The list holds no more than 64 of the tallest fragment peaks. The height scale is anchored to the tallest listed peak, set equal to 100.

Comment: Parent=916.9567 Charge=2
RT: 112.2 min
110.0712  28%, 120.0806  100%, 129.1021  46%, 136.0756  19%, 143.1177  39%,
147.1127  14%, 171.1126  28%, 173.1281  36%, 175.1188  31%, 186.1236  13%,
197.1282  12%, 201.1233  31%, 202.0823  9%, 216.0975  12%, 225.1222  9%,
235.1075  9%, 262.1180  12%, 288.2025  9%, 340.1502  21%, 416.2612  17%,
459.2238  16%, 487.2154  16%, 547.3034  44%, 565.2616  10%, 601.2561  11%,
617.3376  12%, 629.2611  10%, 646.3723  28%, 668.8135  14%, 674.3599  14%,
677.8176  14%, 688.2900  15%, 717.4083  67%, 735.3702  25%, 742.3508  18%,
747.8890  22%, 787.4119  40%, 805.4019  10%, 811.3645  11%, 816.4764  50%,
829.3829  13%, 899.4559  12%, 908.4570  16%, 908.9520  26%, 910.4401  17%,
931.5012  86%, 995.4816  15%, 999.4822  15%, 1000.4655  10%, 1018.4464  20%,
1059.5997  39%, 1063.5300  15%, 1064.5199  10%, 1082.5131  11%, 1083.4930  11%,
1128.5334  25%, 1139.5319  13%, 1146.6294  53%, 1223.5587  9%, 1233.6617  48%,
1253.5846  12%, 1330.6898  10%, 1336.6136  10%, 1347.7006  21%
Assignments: 120.0806 is immonium F | 136.0756 is immonium Y | 143.1177 is a2 | 171.1126 is b2 | 668.8135 is b13-18^2 | 677.8176 is b13^2 | 735.3702 is b7 | 995.4816 is b9 | 1082.5131 is b10 | 1139.5319 is b11 | 1253.5846 is b12 | 1336.6136 is b13-18
Top hit: AVTGYKDPYSGNTISLF (confidence 0.80); alternatively something else (confidence 0.20)
Precursor neutral mass: 1831.899 Da

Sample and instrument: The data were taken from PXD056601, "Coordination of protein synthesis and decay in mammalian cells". Species of origin: Mus musculus. The protease here was trypsin. Data were collected with HCD fragmentation on Orbitrap Exploris 480.